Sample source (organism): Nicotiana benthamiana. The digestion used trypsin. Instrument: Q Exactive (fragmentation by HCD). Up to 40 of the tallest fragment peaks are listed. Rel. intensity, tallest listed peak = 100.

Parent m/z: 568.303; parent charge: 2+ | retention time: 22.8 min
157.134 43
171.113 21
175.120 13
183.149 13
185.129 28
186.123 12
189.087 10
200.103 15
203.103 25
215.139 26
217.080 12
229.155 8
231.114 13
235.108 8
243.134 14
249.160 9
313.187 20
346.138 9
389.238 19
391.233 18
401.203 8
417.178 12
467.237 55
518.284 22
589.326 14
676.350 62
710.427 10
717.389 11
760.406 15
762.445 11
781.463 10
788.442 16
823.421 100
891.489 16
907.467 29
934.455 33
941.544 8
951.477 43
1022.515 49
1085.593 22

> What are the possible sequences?
1. IAQFSAELEK (99%)

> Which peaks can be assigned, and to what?
mz,ion
157.134,a2
185.129,b2
200.103,int(AQ)
215.139,int(EL-CO)
235.108,int(FS)
243.134,int(EL)
313.187,b3
389.238,y3
401.203,int(SAEL)
467.237,y8-H2O++
518.284,y4
589.326,y5
676.350,y6
823.421,y7
934.455,y8-NH3
951.477,y8
1022.515,y9

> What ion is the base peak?
The annotation at m/z 823.421 is y7, which stands for the last 7 residues (FSAELEK), charge 1+.

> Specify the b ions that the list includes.
b2 and b3.